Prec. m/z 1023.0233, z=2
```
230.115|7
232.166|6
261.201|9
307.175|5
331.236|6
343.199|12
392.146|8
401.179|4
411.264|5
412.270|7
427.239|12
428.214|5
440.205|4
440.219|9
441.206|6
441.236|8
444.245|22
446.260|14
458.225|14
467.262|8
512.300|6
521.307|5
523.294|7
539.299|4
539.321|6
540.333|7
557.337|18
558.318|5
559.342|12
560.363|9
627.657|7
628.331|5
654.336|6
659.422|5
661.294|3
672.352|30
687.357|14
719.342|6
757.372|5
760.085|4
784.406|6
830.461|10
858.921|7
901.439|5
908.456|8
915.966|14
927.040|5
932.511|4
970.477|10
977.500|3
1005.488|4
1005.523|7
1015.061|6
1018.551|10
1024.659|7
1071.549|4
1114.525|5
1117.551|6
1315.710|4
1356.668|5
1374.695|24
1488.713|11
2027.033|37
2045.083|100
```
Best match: TIQTLDPNSGSTGDVLDALK
How sure: 0.99
Alternative assignments: none found
Modified residues: none | Formula: C86H145N23O34 | Calculated mass: 2044.0324 Da | Mass error: -0.2 ppm | Share of listed intensity explained: 34% | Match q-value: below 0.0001 | Taxon: Brucella abortus | Observed mass: 2044.032 Da | Order not fixed by the main ion series: T1-I2, P7-S9, G13-V15, A18-K20
Interpreted peaks: y3 (331.236) | b3 (343.199) | b4 (444.245) | y4 (446.260) | QTLD internal (458.225) | b5-H2O (539.321) | b5 (557.337) | y5 (559.342) | b6-H2O (654.336) | b6 (672.352) | y14^2 (687.357) | y8 (830.461) | y18^2 (915.966) | b9 (970.477) | y10 (1018.551) | b11 (1114.525) | y14-NH3 (1356.668) | y15 (1488.713)

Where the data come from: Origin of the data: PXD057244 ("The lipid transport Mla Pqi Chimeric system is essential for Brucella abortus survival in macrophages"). Organism(s): Brucella abortus. Protease used: trypsin. Recorded on timsTOF Pro.